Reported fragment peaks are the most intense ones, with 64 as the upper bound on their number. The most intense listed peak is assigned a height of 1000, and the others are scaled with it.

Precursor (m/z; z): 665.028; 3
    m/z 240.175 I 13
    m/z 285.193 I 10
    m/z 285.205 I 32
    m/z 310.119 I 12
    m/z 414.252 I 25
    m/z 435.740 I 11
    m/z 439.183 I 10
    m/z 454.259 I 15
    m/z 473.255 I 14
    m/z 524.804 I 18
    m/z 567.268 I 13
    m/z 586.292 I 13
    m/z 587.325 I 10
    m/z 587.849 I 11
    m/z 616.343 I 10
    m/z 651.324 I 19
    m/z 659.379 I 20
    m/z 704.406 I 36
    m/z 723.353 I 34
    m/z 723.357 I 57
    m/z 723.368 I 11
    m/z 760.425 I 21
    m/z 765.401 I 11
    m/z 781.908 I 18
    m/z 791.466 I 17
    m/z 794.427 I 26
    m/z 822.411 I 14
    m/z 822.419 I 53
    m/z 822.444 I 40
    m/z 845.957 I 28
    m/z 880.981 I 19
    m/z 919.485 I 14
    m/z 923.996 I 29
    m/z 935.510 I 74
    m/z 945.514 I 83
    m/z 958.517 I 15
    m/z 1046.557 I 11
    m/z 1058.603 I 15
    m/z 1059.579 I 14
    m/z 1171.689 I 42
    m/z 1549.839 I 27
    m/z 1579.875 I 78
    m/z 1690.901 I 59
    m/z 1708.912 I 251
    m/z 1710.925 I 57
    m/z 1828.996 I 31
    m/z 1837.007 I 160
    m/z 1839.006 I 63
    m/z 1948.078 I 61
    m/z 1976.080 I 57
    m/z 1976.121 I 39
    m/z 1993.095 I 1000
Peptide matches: {"[+57.0215]-VKEGDHVIIGQC[+57.0215]RPLSK": "possible, 50%", "VK[+57.0215]EGDHVIIGQC[+57.0215]RPLSK": "possible, 40%", "something unlisted": "unlikely, 10%"}
Protein match: Small ribosomal subunit protein uS17x (RPS11C, P42733)
Precursor neutral mass: 1992.062 Da
Peak annotations (best match): 285.19 (b2), 310.12 (int GDH), 435.74 (y7-H2O^2+), 473.26 (y8^2+), 524.80 (b9^2+), 586.29 (b5), 704.41 (y12^2+), 723.35 (b6), 760.43 (y6), 781.91 (y14-NH3^2+), 794.43 (a7), 822.41 (b7), 845.96 (y15-H2O^2+), 924.00 (b16^2+), 935.51 (b8), 945.51 (y8), 1058.60 (y9), 1171.69 (y10), 1549.84 (b13), 1579.88 (y14), 1690.90 (y15-H2O), 1708.91 (y15), 1829.00 (b16-H2O), 1837.01 (y16), 1993.10 (prec)

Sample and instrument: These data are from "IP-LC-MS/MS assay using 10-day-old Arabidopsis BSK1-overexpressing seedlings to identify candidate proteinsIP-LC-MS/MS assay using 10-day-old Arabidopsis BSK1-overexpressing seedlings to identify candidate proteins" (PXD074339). Sample source (organism): Arabidopsis thaliana. Sample details: material: seedlings; time: 10 days; extract: anti-GFP immunoprecipitation. Digested with trypsin. Measured on timsTOF Pro (CID).